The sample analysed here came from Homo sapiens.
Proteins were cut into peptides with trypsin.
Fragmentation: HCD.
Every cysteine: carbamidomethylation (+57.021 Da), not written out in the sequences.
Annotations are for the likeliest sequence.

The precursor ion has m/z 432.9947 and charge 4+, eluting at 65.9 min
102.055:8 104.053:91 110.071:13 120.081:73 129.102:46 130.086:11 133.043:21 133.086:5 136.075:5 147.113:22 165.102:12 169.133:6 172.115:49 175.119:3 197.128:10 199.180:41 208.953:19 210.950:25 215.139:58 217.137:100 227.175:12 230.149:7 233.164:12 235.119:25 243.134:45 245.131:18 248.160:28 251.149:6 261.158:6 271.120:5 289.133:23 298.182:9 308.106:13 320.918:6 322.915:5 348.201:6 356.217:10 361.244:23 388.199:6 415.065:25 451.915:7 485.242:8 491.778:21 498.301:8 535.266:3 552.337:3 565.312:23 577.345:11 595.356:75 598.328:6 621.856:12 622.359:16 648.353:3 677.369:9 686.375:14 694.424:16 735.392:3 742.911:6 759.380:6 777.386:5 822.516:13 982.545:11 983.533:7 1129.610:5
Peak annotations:
147.113: y1
248.160: y2
361.244: y3
498.301: y4
595.356: y5
298.182: y5^2+
694.424: y6
822.516: y7
982.545: y8
491.778: y8^2+
1129.610: y9
565.312: y9^2+
621.856: y10^2+
686.375: y11^2+
742.911: y12^2+
245.131: b2
129.102: y1-18
130.086: y1-17
230.149: y2-18
577.345: y5-18
677.369: y11-18^2+
217.137: a2
169.133: internal VP-28
197.128: internal VP
199.180: internal LL-28
215.139: internal LT
227.175: internal LL
233.164: internal LF-28
235.119: internal PH
243.134: internal LE
251.149: internal HL
261.158: internal LF
289.133: internal CK
308.106: internal FC
348.201: internal PHL
356.217: internal LLE
388.199: internal CKV
535.266: internal FCKV
102.055: immonium E
104.053: immonium M
110.071: immonium H
120.081: immonium F
133.043: immonium C(cam)
622.359: y10^2+ 13C
Best candidate: MLLELFCKVPHLTK
Confidence: 0.99
Runners-up: -
Modifications: only the fixed ones; Formula: C80H133N19O19S2; Theoretical neutral mass: 1727.9467 Da; Matched intensity: 83%; Bonds covered: 12 of 13; Protein: Glutathione S-transferase omega-2 (GSTO2, Q9H4Y5); Precursor neutral mass: 1727.950 Da